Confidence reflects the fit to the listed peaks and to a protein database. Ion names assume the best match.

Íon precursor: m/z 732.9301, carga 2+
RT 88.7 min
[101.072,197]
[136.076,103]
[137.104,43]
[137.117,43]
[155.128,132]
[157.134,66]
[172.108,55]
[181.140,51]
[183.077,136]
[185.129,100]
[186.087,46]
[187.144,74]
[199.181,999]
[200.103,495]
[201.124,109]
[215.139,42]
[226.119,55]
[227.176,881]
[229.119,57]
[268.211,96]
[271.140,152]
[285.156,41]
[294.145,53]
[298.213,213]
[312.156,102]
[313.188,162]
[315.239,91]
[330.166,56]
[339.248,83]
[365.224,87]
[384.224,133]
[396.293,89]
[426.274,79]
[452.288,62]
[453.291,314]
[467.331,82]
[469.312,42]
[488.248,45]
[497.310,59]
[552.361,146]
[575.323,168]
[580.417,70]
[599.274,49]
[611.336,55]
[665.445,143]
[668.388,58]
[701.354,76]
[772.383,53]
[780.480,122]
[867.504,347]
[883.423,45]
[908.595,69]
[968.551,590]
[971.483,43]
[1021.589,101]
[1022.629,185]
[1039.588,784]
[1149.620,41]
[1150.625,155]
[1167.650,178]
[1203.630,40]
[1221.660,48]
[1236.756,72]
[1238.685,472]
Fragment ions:
y1	155.128
y2	268.211
y3	339.248
y4	453.291
y5	552.361
y6	665.445
y8	867.504
y9	968.551
y10	1039.588
y11	1167.650
y12	1238.685
b2	227.176
b3	298.213
b4	426.274
b5	497.310
y1-H2O	137.117
y11-NH3	1150.625
y11-H2O++	575.323
y12-NH3	1221.660
y12-NH3++	611.336
a2	199.181
a5	469.312
int. LA-CO	157.134
int. AQ-CO	172.108
int. LA	185.129
int. NA	186.087
int. AQ	200.103
int. DL-CO	201.124
int. DL	229.119
int. AQA	271.140
int. VNA	285.156
int. LAQ	313.188
int. LAQA	384.224
immonium Q	101.072
Candidate peptides: {"ILAQATSDLVNAIK(+8)": "near certain"}
Elemental formula: C58[13C]6H113N15[15N]2O21 | Calculated mass: 1463.8439 Da | Precursor error: +1.2 ppm | Share of listed intensity explained: 78% | Backbone bonds with an ion: 11 of 13 | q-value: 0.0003 | Protein: Talin-1 (TLN1, Q9Y490) | Location: 828-841 | Protein's organism: Homo sapiens | Measured neutral mass: 1463.846 Da | Order not shown by the fragments: S7-D8

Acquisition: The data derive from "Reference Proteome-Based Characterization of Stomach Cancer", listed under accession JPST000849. Biological source: Homo sapiens. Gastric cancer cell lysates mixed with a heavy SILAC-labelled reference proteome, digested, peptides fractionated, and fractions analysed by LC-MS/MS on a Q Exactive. Protease: trypsin. The peptide ions were fragmented by HCD; the mass spectrometer was Q Exactive.